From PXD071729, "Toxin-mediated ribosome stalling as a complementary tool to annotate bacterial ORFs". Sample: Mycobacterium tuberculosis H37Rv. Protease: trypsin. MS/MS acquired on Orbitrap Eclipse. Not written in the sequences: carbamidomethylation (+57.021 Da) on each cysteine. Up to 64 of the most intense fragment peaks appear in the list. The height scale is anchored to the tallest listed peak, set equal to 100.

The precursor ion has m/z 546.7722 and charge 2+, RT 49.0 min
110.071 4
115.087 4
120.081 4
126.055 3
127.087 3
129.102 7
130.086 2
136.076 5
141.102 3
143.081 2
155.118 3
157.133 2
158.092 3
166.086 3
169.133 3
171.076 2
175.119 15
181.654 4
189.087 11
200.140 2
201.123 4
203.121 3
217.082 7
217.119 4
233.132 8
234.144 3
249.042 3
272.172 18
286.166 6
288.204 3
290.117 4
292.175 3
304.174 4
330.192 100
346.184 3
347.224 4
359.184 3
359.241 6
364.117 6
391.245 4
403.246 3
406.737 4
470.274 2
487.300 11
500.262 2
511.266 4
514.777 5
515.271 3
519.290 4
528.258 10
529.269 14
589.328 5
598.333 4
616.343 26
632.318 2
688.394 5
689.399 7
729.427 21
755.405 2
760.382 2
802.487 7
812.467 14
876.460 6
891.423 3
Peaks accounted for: 616.343 is y5, 729.427 is y6, 175.119 is y1, 812.467 is y7-CH4SO, 189.087 is a2, 487.300 is y4, 217.082 is b2, 364.117 is b3, 359.241 is y3, 876.460 is y7, 514.777 is p-CH4SO++, 598.333 is y5-H2O, 158.092 is y1-NH3, 288.204 is y2, 470.274 is y4-NH3
Rank 1: SEM[+15.9949]IEQALR
Probability: 99%
Also possible: none found
PTMs: oxidation on M3
Bonds covered: 7 of 8
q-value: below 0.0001
Source protein: Antitoxin Rv0298 (Rv0298, P9WJ09)
Order taken from the database: S1-E2